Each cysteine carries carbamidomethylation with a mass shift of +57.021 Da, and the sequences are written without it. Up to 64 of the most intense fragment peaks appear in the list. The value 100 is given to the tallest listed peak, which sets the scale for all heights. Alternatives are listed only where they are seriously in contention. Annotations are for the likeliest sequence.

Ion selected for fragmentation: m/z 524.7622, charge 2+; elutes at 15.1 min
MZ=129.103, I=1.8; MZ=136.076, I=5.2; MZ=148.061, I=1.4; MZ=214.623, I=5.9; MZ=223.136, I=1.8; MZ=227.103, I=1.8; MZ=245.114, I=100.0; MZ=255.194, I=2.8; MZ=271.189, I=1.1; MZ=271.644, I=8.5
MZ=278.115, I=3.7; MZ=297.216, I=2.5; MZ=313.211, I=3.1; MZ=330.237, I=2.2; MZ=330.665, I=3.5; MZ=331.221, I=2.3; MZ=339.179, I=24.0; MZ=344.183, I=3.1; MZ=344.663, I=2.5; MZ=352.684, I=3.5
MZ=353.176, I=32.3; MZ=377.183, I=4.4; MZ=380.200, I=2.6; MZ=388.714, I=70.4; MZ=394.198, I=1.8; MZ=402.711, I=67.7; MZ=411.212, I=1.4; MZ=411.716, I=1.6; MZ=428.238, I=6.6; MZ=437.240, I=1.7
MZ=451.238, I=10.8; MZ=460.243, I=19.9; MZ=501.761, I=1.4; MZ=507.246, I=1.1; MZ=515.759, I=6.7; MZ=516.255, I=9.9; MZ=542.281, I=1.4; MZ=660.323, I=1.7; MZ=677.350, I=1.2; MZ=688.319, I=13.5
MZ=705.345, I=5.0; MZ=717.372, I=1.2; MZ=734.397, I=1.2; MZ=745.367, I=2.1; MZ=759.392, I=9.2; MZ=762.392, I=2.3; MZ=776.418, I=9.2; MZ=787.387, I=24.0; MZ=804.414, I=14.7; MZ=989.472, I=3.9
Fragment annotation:
y1 +E 148.061
y2 +P 245.114
y3 +V 344.183
y4 +Y 507.246
b2 +RR 313.211
b3 +D 428.238
b4 +N 542.281
b4++ 271.644
b5 +Y 705.345
b5++ 353.176
b6 +V 804.414
b6++ 402.711
b7++ +P 451.238
y2-H2O 227.103
b3-NH3 411.212
b5-NH3 688.319
b5-NH3++ 344.663
b6-NH3 787.387
b6-NH3++ 394.198
a5 677.350
a6 776.418
precursor-H2O++ 515.759
precursor-NH3++ 516.255
internal-NY 278.115
internal-NYV 377.183
imm(Y) 136.076
Peptide call: RRDNYVPE
Assignment confidence: confident, 99%
Modifications: none; Chemical formula: C44H69N15O15; Calculated mass: 1047.5098 Da; Error: +0.1 ppm; Backbone bonds with an ion: 6 of 7; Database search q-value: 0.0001; Protein: Small ribosomal subunit protein eS17 (RPS17, P08708); Position in protein: 80-87; Species: Homo sapiens; Stretches of unproven order: none

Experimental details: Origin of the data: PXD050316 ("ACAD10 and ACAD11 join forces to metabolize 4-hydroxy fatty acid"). Source organism: Homo sapiens. Sample details: material: cell lysate affinity pull-down; extract: anti-HA pull-down. For digestion, Glu-C was used. For these measurements the instrument was Orbitrap Fusion Lumos and fragmentation was done by HCD.